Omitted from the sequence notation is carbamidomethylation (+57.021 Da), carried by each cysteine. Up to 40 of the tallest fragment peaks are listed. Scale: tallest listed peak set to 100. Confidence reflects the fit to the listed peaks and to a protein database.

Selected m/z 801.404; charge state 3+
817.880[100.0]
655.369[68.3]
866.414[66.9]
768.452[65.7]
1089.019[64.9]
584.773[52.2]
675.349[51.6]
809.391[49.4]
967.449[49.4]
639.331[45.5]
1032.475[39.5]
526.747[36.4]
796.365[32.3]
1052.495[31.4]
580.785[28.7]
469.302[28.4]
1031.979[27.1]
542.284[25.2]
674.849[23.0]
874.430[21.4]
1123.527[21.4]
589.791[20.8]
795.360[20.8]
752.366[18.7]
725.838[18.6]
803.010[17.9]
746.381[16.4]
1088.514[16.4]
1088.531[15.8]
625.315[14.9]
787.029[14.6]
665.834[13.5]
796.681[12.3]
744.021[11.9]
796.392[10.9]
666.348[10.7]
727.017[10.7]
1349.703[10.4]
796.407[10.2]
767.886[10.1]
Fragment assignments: 584.773 -> y10++ | 725.838 -> y13++ | 817.880 -> y15++ | 874.430 -> y16++ | 967.449 -> y18++ | 1031.979 -> y19++ | 1088.514 -> y20++ | 469.302 -> b4 | 655.369 -> b6 | 768.452 -> b7 | 625.315 -> y5-H2O | 1032.475 -> y19++ isotope
Candidate peptides:
1. IILEGEIPSPANPPNGCSFHPR - good, 90%
Mods: only the fixed ones
Molecular formula: C106H164N30O32S
From protein: Glucose import ATP-binding protein GlcV (NEF87_000727, A0ABY6HNI6)
Protein positions: 285-306
Protein's organism: Candidatus Lokiarchaeum
Residues the ladder does not order: G5-E6, P8-S9, P10-N12, P13-R22

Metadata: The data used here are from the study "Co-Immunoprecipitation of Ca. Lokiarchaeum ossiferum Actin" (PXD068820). The sample was taken from Candidatus Lokiarchaeum ossiferum. Sample details: material: formaldehyde-crosslinked cell lysate; treatment: anti-Lokiactin antibody pull-down; extract: immunoprecipitation, on-bead digest. Proteins were digested with trypsin. Tandem mass spectra were obtained on timsTOF HT.